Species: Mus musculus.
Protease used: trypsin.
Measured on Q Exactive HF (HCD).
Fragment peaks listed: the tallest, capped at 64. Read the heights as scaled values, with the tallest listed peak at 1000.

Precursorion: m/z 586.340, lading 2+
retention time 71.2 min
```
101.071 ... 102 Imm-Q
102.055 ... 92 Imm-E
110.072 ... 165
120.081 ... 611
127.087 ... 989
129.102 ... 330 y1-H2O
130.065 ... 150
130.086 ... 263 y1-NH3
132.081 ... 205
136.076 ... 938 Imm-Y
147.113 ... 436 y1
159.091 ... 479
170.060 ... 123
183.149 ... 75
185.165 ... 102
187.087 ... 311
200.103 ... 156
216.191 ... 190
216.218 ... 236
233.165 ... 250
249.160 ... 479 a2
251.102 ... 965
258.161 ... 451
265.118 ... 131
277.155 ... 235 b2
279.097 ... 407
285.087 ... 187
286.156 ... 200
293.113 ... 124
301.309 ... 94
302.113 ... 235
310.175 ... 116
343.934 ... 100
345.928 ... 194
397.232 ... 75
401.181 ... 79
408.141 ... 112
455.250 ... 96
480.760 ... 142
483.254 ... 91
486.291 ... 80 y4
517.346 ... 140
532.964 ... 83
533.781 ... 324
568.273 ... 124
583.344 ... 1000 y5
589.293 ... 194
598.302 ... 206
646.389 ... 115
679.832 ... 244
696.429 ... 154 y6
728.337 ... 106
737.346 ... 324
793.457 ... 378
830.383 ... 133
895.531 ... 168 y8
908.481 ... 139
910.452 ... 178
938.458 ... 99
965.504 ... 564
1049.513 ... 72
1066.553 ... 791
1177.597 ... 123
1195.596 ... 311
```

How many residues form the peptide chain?
The peptide has 10 residues.

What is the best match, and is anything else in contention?
  LYAQIPPIEK	99%
Likely interfering peptide: VWDYETGDFERTLK (3+, m/z 586.95): b2 286.156, b3 401.181, y4 517.346, y5 646.389, y6 793.457, y7 908.481, y8 965.504, y9 1066.553, y10 1195.596